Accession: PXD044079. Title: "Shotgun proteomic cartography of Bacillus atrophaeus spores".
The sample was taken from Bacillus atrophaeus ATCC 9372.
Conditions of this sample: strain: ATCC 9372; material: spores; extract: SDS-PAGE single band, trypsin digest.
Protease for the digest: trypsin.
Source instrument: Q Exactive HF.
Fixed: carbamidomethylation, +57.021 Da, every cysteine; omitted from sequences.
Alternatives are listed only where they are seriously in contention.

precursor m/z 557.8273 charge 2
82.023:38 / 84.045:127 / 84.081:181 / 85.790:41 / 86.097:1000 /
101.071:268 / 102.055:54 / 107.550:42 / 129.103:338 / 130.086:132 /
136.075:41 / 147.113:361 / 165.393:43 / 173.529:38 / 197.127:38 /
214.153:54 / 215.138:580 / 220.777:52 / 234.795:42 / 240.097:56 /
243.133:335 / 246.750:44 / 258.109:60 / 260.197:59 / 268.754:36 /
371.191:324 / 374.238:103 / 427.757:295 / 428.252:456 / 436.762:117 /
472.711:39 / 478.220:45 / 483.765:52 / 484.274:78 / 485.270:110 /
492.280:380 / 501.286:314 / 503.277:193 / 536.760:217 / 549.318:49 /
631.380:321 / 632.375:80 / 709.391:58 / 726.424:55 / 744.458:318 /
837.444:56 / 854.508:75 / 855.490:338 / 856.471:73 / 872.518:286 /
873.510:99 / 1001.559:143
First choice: IEQLKENIK (secure)
Elemental formula: C49H87N13O16; Precursor mass error: +0.6 ppm; Intensity explained: 86%; Protein: NADPH-dependent aldo-keto reductase (BATR1942_10100, A0ABM5LYE0); Location: 269-277; Species: Bacillus atrophaeus
Ions assigned: imm. L/I (86.10), a2 (215.14), y7-NH3++ (428.25), y8-H2O++ (492.28), y1 (147.11), y1-H2O (129.10), y7-NH3 (855.49), b2 (243.13), b3 (371.19), y5 (631.38), y6 (744.46), y8++ (501.29), y7-H2O++ (427.76), y7 (872.52), imm. Q (101.07), y4 (503.28), imm. K-NH3 (84.08), y8 (1001.56), y1-NH3 (130.09), imm. E-H2O (84.05), y7++ (436.76), y4-H2O (485.27), y3 (374.24), b4 (484.27), y7-H2O (854.51), int EQ (258.11), y2 (260.20), int EQ-H2O (240.10), b7-H2O (837.44), imm. E (102.06), p-NH3++ (549.32)